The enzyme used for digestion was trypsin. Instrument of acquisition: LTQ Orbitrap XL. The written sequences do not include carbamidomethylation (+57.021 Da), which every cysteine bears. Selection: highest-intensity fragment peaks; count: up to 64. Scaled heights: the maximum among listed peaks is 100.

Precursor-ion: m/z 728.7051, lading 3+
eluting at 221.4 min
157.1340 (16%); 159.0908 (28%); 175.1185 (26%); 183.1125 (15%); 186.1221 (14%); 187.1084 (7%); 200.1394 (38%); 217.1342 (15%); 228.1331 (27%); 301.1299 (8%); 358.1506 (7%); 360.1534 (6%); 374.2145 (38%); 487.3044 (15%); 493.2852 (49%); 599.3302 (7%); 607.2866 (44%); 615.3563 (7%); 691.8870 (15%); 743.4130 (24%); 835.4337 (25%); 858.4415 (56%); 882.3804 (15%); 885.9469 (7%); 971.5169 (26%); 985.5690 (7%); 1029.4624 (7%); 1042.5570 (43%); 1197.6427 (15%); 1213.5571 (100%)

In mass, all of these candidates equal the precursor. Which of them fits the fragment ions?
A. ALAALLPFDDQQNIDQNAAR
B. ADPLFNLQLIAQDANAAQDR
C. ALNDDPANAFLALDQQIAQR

Choice C, ALNDDPANAFLALDQQIAQR. Compare the matched b and y ions: 1 for A, 1 for B and 10 for C.

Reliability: near certain, 99%
Annotated peaks: 175.12 = y1, 374.21 = y3, 487.30 = y4, 615.36 = y5, 743.41 = y6, 858.44 = y7, 971.52 = y8, 1042.56 = y9, 885.95 = y16++, 1029.46 = b10, 157.13 = a2